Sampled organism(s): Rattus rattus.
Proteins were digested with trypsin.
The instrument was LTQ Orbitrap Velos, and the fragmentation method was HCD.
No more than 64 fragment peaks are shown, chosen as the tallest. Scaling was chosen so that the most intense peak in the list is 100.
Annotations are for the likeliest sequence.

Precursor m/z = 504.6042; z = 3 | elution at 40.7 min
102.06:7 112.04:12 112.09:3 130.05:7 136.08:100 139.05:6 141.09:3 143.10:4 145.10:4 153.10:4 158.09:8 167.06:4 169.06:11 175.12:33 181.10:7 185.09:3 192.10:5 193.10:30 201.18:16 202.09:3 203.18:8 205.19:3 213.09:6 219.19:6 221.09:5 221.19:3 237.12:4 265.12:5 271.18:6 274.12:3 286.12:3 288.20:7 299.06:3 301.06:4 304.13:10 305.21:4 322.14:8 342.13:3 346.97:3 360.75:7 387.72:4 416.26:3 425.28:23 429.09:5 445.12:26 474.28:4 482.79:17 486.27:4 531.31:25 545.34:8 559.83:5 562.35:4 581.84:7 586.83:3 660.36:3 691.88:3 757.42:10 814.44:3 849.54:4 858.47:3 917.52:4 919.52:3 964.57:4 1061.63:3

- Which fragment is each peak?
  y1 +R	175.12
y2 +L	288.20
y3^2 +K[+304.2054]	360.75
y4 +E	849.54
y4^2	425.28
y5 +D	964.57
y5^2	482.79
y6 +P	1061.63
y6^2	531.31
y7^2 +T	581.84
y9^2 +GY	691.88
b1 +[+42.0106]-S	130.05
y1-17	158.09
y2-17	271.18
y5-17^2	474.28
b2-18	169.06
a1	102.06
a3	322.14
int(PD-28)	185.09
int(GY-28)	193.10
int(PD)	213.09
int(GY)	221.09
int(YT-28)	237.12
int(YT)	265.12
int(PDE)	342.13
int(EK[+304.2054])	562.35
immonium R-17	112.09
immonium Y	136.08
intact tag	305.21

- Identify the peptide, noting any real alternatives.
  [+42.0106]-SGYTPDEK[+304.2054]LR
How sure: secure

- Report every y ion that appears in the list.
  y1, y2, y3, y4, y5, y6, y7 and y9.

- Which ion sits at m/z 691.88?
  Ion: y9^2. m/z: 691.88. Corresponds to the last 9 residues (GYTPDEKLR), charge 2+.

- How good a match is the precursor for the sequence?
  The error is -1.8 ppm, given a calculated m/z of 504.6051.